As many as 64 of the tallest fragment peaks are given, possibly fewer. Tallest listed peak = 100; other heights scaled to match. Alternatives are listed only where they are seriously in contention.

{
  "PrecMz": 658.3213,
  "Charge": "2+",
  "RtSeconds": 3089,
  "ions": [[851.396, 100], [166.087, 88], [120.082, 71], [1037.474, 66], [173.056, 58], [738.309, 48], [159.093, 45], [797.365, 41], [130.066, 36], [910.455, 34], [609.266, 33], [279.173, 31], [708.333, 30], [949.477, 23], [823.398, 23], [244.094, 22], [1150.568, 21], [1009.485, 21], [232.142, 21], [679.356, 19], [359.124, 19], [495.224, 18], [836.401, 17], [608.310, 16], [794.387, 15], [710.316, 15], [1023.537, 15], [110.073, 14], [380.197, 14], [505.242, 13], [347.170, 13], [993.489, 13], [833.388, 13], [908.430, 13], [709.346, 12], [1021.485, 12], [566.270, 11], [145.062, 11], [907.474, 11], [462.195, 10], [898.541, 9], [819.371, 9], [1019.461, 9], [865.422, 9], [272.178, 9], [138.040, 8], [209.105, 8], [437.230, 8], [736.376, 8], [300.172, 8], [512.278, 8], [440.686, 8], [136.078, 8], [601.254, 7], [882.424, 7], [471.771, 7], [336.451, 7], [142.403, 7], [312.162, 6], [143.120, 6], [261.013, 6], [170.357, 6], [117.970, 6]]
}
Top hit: DGADLEHIWLF
How sure: high
Modifications: none
Calculated monoisotopic mass: 1314.6245 Da
Error: +2.7 ppm
Cleavages seen: 8 of 10
Protein: Transferase (C3Y92_04720, A0A4V0YQK1)
Precursor neutral mass: 1314.628 Da
Annotated peaks:
y1	166.087
y2	279.173
b2	173.056
b3	244.094
b4	359.124
b6	601.254
b7	738.309
b8	851.396
b9	1037.474
b10	1150.568
b8-H2O	833.388
b9-H2O	1019.461
a2	145.062
a7	710.316
a8	823.398
a9	1009.485
internal IW-CO	272.178
internal IW	300.172
internal LEH	380.197
internal HIW	437.230
internal DLEH	495.224
Imm-H	110.073
Imm-F	120.082
Imm-W	159.093
Probable co-eluting peptide: AHPDVYNILLQVFDDGR (3+, m/z 658.01): b2 209.105, y2 232.142, y3 347.170, y4 462.195, y5 609.266, y6 708.333, b7 797.365, y7 836.401, y8 949.477, b9 1023.537

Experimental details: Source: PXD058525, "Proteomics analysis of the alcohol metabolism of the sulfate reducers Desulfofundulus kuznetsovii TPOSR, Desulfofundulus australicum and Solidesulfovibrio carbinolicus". The sample: material: cells; genotype: wild type; treatment: electron donor: methanol; dose: 20 mM; medium: sulfate basal medium with cobalt and vitamin B12; time: mid-exponential phase. Proteolysis: trypsin. Which instrument and fragmentation? Orbitrap Exploris 480 and HCD.